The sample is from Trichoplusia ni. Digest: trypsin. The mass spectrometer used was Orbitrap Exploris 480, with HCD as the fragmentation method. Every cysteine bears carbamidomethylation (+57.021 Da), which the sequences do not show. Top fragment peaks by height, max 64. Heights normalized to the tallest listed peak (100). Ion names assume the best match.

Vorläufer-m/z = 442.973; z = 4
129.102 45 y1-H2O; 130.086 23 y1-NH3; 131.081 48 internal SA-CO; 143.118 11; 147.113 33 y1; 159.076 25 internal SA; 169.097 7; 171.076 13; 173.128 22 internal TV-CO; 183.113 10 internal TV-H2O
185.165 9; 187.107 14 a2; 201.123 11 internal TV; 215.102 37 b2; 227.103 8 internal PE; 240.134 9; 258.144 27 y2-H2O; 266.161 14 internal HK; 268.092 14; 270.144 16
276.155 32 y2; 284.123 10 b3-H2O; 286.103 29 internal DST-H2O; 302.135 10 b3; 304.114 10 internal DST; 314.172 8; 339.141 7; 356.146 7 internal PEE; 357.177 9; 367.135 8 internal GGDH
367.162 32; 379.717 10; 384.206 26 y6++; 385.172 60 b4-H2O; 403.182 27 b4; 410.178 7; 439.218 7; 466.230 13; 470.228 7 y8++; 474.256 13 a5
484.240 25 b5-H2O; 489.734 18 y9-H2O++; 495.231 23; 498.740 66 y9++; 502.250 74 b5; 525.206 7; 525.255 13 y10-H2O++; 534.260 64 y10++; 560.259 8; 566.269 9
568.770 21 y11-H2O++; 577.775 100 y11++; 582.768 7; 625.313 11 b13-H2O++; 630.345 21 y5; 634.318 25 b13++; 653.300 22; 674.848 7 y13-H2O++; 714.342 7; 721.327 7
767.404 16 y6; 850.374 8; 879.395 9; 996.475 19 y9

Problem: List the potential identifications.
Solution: VDSTVLSAGGDHKPEEK
ID confidence: 0.99

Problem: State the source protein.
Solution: E3 SUMO-protein ligase RanBP2-like (LOC113492734, A0A7E5VD10), residues 2464 to 2480.